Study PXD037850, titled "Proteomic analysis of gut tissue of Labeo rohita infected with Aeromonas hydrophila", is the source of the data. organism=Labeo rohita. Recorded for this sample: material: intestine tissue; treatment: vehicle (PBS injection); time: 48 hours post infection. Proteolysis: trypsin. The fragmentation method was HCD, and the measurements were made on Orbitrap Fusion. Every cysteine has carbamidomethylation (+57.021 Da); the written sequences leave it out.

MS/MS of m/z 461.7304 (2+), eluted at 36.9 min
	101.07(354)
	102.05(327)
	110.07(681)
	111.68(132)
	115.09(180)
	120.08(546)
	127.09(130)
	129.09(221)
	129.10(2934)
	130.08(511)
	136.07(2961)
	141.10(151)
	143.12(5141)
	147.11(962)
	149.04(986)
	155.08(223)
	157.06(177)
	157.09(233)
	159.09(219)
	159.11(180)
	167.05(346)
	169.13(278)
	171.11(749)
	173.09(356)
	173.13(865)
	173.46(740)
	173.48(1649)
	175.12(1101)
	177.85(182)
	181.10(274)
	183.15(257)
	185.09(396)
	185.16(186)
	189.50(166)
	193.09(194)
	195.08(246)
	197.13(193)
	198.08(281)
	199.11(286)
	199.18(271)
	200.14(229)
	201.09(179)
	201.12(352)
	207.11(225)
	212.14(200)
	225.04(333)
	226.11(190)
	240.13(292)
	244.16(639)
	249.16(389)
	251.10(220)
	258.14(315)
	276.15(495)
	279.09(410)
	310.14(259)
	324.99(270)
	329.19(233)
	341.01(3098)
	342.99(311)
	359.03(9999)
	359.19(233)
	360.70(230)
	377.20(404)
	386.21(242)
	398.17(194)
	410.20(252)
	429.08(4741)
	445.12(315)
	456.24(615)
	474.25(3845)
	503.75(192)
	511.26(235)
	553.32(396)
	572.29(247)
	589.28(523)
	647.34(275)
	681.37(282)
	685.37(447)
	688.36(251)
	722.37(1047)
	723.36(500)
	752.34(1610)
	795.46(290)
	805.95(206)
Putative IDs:
1. GIYDPTEK: 0.99
Chemical formula: C41H63N9O15
Precursor error: +2.0 ppm
Explained intensity: 35%
Bond coverage: 6 of 7
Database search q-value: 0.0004
Neutral mass: 921.446 Da
Interpreted peaks: {"147.11": "y1", "276.15": "y2", "377.20": "y3", "474.25": "y4", "589.28": "y5", "752.34": "y6", "171.11": "b2", "129.10": "y1-H2O", "130.08": "y1-NH3", "258.14": "y2-H2O", "359.19": "y3-H2O", "456.24": "y4-H2O", "143.12": "a2", "102.05": "immonium E", "136.07": "immonium Y"}